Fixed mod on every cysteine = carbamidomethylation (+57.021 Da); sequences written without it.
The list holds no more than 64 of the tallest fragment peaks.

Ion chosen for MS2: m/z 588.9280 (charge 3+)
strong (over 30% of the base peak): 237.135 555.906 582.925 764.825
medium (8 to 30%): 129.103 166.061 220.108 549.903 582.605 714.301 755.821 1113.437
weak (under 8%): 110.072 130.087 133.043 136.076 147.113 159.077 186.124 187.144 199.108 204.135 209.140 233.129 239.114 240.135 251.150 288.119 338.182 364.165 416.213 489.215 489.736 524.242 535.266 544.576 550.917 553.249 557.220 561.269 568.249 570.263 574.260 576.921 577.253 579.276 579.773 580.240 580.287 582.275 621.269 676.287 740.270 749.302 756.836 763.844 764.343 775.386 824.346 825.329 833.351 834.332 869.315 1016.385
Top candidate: VHTGEKPFECSECGK
Posterior probability: 99%
PTMs: only the fixed ones | Elemental formula: C73H113N21O26S2 | Theoretical neutral mass: 1763.7607 Da | Precursor error: +0.8 ppm | Precursor neutral mass: 1763.762 Da | Residues the ladder does not order: G4-E5, S11-E12
Ion assignments:
* 110.072 = H immonium
* 129.103 = y1-H2O
* 130.087 = y1-NH3
* 133.043 = C(cam) immonium
* 147.113 = y1
* 159.077 = int. TG
* 186.124 = y2-H2O
* 204.135 = y2
* 209.140 = a2
* 237.135 = b2
* 239.114 = int. HT
* 288.119 = int. TGE
* 338.182 = b3
* 364.165 = y3
* 416.213 = int. TGEK
* 524.242 = b5
* 555.906 = y14+++
* 557.220 = y9++
* 580.240 = y5
* 582.925 = precursor-H2O+++
* 621.269 = y10++
* 714.301 = y12++
* 740.270 = y6
* 755.821 = y13-H2O++
* 764.825 = y13++
* 824.346 = y14-H2O++
* 833.351 = y14++
* 869.315 = y7
* 1016.385 = y8
* 1113.437 = y9

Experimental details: Conditions of this sample: run type: standard. MS/MS fragmentation: HCD. No biological sample was used; the peptides were synthesised.